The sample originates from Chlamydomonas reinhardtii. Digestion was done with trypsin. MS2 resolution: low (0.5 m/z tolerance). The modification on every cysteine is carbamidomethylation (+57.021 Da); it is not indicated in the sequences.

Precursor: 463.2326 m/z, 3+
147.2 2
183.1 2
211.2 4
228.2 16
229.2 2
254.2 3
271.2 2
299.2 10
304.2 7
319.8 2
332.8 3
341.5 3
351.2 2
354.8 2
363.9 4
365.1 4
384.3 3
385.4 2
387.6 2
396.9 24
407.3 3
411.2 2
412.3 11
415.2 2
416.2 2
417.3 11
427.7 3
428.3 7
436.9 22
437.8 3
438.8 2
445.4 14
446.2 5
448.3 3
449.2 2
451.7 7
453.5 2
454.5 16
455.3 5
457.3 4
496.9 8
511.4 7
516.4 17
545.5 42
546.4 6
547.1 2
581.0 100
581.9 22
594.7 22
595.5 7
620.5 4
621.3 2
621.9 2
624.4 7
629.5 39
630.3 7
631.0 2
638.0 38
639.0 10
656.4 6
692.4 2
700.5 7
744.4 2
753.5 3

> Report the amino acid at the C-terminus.
K (lysine).

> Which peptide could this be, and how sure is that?
LNAPYHWMLDK
Chance of being right: 0.99

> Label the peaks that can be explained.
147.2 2 y1
183.1 2 unknown
211.2 4 unknown
228.2 16 b2
229.2 2 unknown
254.2 3 unknown
271.2 2 unknown
299.2 10 b3
304.2 7 unknown
319.8 2 unknown
332.8 3 unknown
341.5 3 unknown
351.2 2 unknown
354.8 2 unknown
363.9 4 unknown
365.1 4 unknown
384.3 3 unknown
385.4 2 unknown
387.6 2 unknown
396.9 24 unknown
407.3 3 unknown
411.2 2 unknown
412.3 11 unknown
415.2 2 y6++
416.2 2 unknown
417.3 11 unknown
427.7 3 unknown
428.3 7 unknown
436.9 22 unknown
437.8 3 unknown
438.8 2 unknown
445.4 14 unknown
446.2 5 unknown
448.3 3 unknown
449.2 2 unknown
451.7 7 unknown
453.5 2 unknown
454.5 16 unknown
455.3 5 unknown
457.3 4 unknown
496.9 8 y7++
511.4 7 unknown
516.4 17 unknown
545.5 42 y8++
546.4 6 unknown
547.1 2 unknown
581.0 100 y9++
581.9 22 unknown
594.7 22 unknown
595.5 7 unknown
620.5 4 unknown
621.3 2 unknown
621.9 2 unknown
624.4 7 unknown
629.5 39 unknown
630.3 7 unknown
631.0 2 unknown
638.0 38 y10++
639.0 10 unknown
656.4 6 unknown
692.4 2 y5
700.5 7 unknown
744.4 2 unknown
753.5 3 unknown